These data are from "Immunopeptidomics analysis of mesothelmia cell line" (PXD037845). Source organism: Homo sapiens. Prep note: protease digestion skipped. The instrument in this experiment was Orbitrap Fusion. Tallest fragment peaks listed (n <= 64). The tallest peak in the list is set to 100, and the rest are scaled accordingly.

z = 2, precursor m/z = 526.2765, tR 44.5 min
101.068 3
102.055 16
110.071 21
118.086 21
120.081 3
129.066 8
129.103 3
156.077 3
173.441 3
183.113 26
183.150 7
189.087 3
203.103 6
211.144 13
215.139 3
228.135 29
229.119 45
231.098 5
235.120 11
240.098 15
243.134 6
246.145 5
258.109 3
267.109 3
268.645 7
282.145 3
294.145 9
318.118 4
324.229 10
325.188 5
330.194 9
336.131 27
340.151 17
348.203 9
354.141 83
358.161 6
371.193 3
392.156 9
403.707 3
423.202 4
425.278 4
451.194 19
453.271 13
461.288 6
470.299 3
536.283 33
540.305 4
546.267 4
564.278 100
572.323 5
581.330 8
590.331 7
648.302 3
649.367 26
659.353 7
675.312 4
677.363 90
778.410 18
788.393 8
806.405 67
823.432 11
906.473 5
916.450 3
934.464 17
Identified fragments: 118.086: y1, 246.145: y2, 354.141: b3, 451.194: b4, 564.278: b5, 677.363: b6, 806.405: b7, 403.707: b7++, 934.464: b8, 228.135: y2-H2O, 229.119: y2-NH3, 358.161: y3-NH3, 336.131: b3-H2O, 546.267: b5-H2O, 659.353: b6-H2O, 788.393: b7-H2O, 916.450: b8-H2O, 189.087: a2, 423.202: a4, 536.283: a5, 649.367: a6, 778.410: a7, 906.473: a8, 183.150: int PL-CO, 211.144: int PL, 215.139: int LE-CO, 235.120: int HP, 240.098: int EQ-H2O, 243.134: int LE, 258.109: int EQ, 267.109: int EH, 324.229: int PLL, 348.203: int HPL, 371.193: int LEQ, 453.271: int PLLE, 461.288: int HPLL, 581.330: int PLLEQ, 102.055: immonium E, 110.071: immonium H
Peptide call: SEHPLLEQV - 0.99
Chemical formula: C46H74N12O16; Mass error: +3.7 ppm; Share of listed intensity explained: 82%; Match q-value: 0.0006; Protein: Polyhomeotic-like protein 3 (PHC3, Q8NDX5); Taxon: Homo sapiens; Observed mass: 1050.538 Da; Residues whose order the peaks leave open: S1-H3